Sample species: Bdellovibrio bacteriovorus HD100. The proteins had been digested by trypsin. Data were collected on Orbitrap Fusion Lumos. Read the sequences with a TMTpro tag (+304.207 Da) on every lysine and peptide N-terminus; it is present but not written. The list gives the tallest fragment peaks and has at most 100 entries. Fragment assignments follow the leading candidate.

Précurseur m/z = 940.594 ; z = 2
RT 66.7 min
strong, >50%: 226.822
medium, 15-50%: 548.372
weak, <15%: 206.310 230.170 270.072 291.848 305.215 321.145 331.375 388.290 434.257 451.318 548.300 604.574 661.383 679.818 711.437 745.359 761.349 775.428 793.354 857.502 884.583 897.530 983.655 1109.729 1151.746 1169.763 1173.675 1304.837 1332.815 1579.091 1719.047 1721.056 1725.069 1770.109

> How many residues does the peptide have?
Length: 8 residues.

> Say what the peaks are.
451.318 (y1 +K), 548.372 (y2 +P), 711.437 (y3 +Y), 897.530 (y5 +SV), 884.583 (b2 +FK), 983.655 (b3 +V), 1169.763 (b5 +SV), 1332.815 (b6 +Y), 1151.746 (b5-H2O), 305.215 (intact tag)

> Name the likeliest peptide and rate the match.
FKVSVYPK (confidence 99%)